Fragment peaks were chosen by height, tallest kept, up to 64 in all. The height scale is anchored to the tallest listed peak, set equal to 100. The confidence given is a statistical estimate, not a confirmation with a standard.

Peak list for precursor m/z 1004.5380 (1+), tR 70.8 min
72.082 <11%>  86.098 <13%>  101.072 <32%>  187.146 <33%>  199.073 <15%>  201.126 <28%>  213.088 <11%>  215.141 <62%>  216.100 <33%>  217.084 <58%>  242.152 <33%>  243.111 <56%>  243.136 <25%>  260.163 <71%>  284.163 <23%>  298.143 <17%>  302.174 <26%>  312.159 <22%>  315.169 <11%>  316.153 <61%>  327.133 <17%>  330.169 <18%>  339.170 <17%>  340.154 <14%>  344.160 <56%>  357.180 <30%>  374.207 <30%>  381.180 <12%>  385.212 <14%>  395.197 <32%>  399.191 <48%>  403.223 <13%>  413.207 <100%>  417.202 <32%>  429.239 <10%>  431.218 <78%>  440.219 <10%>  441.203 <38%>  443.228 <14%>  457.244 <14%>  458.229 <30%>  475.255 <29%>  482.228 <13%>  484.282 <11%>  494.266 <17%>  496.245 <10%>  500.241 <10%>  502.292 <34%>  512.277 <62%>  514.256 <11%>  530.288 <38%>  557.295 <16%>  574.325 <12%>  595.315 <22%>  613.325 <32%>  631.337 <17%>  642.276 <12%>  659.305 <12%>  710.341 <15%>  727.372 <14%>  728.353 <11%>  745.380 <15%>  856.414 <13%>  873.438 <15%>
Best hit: TLSEVTNQL (prob. 0.99)
Modified residues: none; Theoretical neutral mass: 1003.5186 Da; Error: +12.1 ppm; Intensity explained: 75%; Bonds covered: 7 of 8; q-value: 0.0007; Species: Homo sapiens; Observed mass: 1003.531 Da; Residues the ladder does not order: T1-L2
Assigned peaks: imm(V) at 72.082 | imm(L/I) at 86.098 | imm(Q) at 101.072 | a2 at 187.146 | internal SE-H2O at 199.073 | internal LS at 201.126 | b2 at 215.141 | internal TN at 216.100 | internal SE at 217.084 | y2-H2O at 242.152 | internal NQ at 243.111 | y2 at 260.163 | internal SEV-H2O at 298.143 | b3 at 302.174 | internal LSE-H2O at 312.159 | internal VTN at 315.169 | internal SEV at 316.153 | internal LSE at 330.169 | internal TNQ at 344.160 | y3 at 374.207 | a4 at 403.223 | b4-H2O at 413.207 | internal SEVT at 417.202 | internal LSEV at 429.239 | b4 at 431.218 | internal VTNQ at 443.228 | y4-H2O at 457.244 | y4-NH3 at 458.229 | y4 at 475.255 | a5 at 502.292 | b5-H2O at 512.277 | b5 at 530.288 | y5-NH3 at 557.295 | y5 at 574.325 | b6-H2O at 613.325 | b6 at 631.337 | b7-H2O at 727.372 | b7-NH3 at 728.353 | b7 at 745.380 | b8-NH3 at 856.414 | b8 at 873.438

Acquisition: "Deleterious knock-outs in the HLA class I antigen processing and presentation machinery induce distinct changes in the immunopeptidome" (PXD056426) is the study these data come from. The sample under study is from Homo sapiens. The sample: strain: HAP1; material: cultured cells; extract: HLA class I immunopeptides (W6/32 immunoprecipitation). Protease digestion: not performed. For these measurements the instrument was Q Exactive HF and fragmentation was done by HCD.